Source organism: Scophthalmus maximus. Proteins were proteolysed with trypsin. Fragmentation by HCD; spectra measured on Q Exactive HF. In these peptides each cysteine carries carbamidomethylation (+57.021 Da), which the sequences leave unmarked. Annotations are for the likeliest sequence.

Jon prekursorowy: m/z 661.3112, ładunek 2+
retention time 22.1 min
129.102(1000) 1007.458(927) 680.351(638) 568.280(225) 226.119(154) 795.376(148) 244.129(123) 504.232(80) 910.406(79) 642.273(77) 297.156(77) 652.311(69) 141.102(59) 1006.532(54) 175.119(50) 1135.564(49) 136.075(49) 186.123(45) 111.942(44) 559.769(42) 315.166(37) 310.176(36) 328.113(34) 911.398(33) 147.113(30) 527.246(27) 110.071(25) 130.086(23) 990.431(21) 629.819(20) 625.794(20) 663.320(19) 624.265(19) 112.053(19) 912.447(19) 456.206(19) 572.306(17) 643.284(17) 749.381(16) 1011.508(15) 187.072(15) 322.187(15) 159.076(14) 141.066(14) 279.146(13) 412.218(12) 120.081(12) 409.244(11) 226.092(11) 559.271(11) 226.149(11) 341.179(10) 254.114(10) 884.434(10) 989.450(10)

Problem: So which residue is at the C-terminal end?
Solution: R (arginine).

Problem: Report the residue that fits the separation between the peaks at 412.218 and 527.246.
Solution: The gap is 115.028, which matches aspartate (D), residue mass 115.027.

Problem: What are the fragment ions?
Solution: immonium F 120.081 | a2 159.076 | y1 175.119 | b2 187.072 | int. DK 244.129 | b3-H2O 297.156 | b3 315.166 | y2 322.187 | int. PDD 328.113 | b4 412.218 | int. DKPD 456.206 | y8^2 504.232 | b5 527.246 | y9-H2O^2 559.271 | y9-NH3^2 559.769 | y9^2 568.280 | b6-H2O 624.265 | y10^2 625.794 | b6 642.273 | prec-H2O^2 652.311 | y5-NH3 663.320 | y5 680.351 | y6 795.376 | y7 910.406 | y8-H2O 989.450 | y8-NH3 990.431 | y8 1007.458

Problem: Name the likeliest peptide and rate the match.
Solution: ADKPDDPNFFR [near certain, 99%]

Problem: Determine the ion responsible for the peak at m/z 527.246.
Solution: mz=527.246; ion=b5; description=the first 5 residues (ADKPD), charge 1+